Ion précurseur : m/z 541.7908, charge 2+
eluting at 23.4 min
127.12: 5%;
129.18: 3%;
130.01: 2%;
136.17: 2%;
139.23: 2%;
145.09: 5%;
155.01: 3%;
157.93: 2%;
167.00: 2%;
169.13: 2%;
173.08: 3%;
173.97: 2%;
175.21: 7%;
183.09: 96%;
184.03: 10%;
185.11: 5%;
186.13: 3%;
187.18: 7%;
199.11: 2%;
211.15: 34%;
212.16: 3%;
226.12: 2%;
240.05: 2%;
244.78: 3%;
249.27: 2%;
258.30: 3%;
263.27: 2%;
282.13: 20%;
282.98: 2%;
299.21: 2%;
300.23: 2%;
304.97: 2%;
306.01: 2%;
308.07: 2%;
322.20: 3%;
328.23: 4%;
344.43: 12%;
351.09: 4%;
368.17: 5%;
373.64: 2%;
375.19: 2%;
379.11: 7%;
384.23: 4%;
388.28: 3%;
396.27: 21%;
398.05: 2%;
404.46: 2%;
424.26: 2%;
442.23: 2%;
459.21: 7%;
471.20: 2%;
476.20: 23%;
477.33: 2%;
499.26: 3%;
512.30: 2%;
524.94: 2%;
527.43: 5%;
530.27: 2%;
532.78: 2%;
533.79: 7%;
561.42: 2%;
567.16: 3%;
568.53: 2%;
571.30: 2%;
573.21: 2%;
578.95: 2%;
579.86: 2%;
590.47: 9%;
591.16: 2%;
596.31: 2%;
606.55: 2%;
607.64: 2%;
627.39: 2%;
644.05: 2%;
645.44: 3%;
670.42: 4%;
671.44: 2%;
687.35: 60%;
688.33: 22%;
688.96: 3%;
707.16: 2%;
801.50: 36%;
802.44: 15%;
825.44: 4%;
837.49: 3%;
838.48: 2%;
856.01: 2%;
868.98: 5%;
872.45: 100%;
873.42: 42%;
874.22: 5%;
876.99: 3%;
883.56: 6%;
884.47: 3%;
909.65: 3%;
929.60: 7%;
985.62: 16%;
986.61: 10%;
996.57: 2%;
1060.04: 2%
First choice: PIANPNPGFR (99%)
Formula: C49H75N15O13
Monoisotopic mass: 1081.5669 Da
Error: +0.2 ppm
Explained intensity: 70%
Bonds covered: 8 of 9
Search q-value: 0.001
Order taken from the database: P7-G8
Identified fragments: 175.21 y1; 183.09 a2; 211.15 b2; 282.13 b3; 322.20 y2; 344.43 y6^2; 368.17 a4; 396.27 b4; 459.21 y4-17; 476.20 y4; 477.33 y4 M+1; 590.47 y5; 670.42 y6-17; 671.44 y6-17 M+1; 687.35 y6; 688.33 y6 M+1; 801.50 y7; 802.44 y7 M+1; 872.45 y8; 873.42 y8 M+1; 985.62 y9; 986.61 y9 M+1

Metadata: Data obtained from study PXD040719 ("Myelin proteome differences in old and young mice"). Organism(s): Mus musculus. The sample: strain: C57BL/6J; material: sciatic nerve myelin fraction (pooled nerves); extract: myelin isolated by sucrose gradient ultracentrifugation. Proteolysis: trypsin. Instrument: Orbitrap Fusion Lumos, HCD. The fragment scans are low resolution (about ±0.5 m/z).